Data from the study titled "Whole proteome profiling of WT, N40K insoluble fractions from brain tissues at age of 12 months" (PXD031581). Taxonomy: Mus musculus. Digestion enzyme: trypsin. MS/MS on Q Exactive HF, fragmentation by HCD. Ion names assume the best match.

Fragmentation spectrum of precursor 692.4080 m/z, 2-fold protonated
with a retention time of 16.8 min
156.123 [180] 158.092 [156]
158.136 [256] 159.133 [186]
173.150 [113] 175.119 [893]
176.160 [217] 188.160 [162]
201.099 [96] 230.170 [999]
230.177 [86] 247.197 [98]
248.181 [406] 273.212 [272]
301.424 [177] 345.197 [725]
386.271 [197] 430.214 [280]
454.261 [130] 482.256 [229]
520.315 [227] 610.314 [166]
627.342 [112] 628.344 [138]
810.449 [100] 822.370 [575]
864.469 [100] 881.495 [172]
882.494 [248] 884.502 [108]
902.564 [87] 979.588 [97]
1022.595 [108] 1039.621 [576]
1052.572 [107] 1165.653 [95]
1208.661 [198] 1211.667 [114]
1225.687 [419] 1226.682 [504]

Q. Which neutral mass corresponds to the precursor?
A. The value is 1382.801 Da, the product of (m/z − 1.00728) and 2.

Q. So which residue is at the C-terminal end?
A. Arginine (R)

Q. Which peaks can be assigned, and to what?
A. 175.119 (y1 +R) | 902.564 (y5) | 1039.621 (y6 +H) | 520.315 (y6^2) | 345.197 (b1 +(tmt)-D) | 482.256 (b2 +H) | 610.314 (b3 +Q) | 158.092 (y1-NH3) | 1022.595 (y6-NH3) | 454.261 (a2) | 230.170 (intact tag)

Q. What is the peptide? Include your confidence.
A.
- (tmt)-DHQK(tmt)LER: 0.99

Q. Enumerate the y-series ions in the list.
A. y1, y5 and y6.

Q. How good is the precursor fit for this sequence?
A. By calculation the m/z is 692.4091, which means an error of -1.5 ppm.

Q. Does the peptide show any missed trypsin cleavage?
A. 1: after K4.

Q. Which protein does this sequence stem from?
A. Calcium/calmodulin-dependent protein kinase type II subunit alpha (Camk2a, P11798), residues 53 to 59 (other genes whose proteins hold it: 3).